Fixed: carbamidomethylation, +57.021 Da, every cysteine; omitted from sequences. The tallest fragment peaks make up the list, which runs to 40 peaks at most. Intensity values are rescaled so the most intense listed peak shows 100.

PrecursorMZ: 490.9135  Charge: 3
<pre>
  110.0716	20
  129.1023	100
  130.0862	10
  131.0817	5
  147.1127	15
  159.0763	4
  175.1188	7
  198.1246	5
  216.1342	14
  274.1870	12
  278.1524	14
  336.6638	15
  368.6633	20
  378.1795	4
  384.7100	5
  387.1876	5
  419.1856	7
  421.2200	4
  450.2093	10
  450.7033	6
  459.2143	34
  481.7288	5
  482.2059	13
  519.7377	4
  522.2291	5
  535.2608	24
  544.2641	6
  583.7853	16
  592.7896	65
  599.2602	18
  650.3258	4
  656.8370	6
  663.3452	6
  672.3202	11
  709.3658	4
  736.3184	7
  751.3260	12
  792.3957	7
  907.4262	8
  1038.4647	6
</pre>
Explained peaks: 110.0716 = imm(H), 129.1023 = y1-H2O, 130.0862 = y1-NH3, 131.0817 = a2, 147.1127 = y1, 159.0763 = b2, 278.1524 = y2, 522.2291 = int PGTHE, 544.2641 = y9^2+, 583.7853 = y10-H2O^2+, 592.7896 = y10^2+, 650.3258 = int PGTHEK, 656.8370 = y11^2+, 663.3452 = y5, 792.3957 = y6
First choice: ASKPGTHEKQEMK - 99%
Mods: none; Share of listed intensity explained: 52%; Bond coverage: 7 of 12; Protein match: PHD finger protein 3 (PHF3, Q92576); Position in protein: 890-902; Organism: Homo sapiens; Measured neutral mass: 1469.719 Da

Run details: The biological material was derived from Homo sapiens. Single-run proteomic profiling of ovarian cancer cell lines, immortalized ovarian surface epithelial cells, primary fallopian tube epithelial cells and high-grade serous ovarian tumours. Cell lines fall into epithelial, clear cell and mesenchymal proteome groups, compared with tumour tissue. SDS lysis, acetone precipitation, LysC/trypsin digestion, C18 StageTip desalting; single-run 250 min nanoLC gradient on Q Exactive / Q Exactive HF, top-5 HCD, Orbitrap. The sample: material: cell line; strain: PEO4. Proteins were digested with trypsin. Dissociation method: HCD.